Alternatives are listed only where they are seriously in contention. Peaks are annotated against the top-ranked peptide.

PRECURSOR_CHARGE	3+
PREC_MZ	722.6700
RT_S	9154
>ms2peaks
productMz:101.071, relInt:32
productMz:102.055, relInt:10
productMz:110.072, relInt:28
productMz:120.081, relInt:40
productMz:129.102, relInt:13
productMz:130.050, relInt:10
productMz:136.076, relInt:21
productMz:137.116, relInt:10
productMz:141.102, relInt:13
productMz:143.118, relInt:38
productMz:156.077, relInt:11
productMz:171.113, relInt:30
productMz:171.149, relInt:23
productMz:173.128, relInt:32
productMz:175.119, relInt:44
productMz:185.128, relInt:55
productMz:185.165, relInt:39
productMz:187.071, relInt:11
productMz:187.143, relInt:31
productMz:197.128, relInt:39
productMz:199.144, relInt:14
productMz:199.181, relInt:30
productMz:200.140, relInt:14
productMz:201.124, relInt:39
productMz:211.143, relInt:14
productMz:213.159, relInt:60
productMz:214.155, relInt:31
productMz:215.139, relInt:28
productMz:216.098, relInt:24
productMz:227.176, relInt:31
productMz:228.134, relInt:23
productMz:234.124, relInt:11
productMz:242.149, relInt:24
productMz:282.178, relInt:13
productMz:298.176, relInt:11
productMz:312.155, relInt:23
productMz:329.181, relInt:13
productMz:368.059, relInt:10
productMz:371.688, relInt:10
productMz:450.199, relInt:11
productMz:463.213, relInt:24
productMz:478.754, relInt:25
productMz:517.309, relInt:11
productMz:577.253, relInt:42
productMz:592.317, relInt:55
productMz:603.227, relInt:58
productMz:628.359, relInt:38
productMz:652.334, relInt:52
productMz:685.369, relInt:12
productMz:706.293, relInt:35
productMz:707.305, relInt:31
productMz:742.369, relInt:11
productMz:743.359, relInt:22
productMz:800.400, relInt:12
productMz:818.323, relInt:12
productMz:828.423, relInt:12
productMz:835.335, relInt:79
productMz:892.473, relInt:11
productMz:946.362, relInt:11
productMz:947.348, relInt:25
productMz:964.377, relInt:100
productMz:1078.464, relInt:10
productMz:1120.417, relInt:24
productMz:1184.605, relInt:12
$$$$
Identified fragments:
| m/z | ion |
|---|---|
| 175.119 | y_1 |
| 577.253 | y_4 |
| 706.293 | y_5 |
| 835.335 | y_6 |
| 964.377 | y_7 |
| 242.149 | b_2 |
| 329.181 | b_3 |
| 946.362 | y_7-18 |
| 947.348 | y_7-17 |
| 312.155 | b_3-17 |
| 742.369 | b_8-18 |
| 743.359 | b_8-17 |
| 1184.605 | b_12-18 |
| 101.071 | a_1 |
| 214.155 | a_2 |
| 102.055 | immonium E |
ID: QLSSSVTGLTN(+0.98)IEEENC(+57.02)QR
Chance of being right: 80%
Competing matches: none of these (20%)
Neutral mass: 2164.988 Da

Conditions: The sample derives from Homo sapiens. Sample conditions: material: formalin-fixed paraffin-embedded tumor tissue; clinical group: diffuse large B-cell lymphoma; mixed: patient tumor and super-SILAC cell line standard; extract: tryptic peptides, strong anion exchange fractionation. Proteins were cut into peptides with trypsin. Note that fragmentation was by HCD.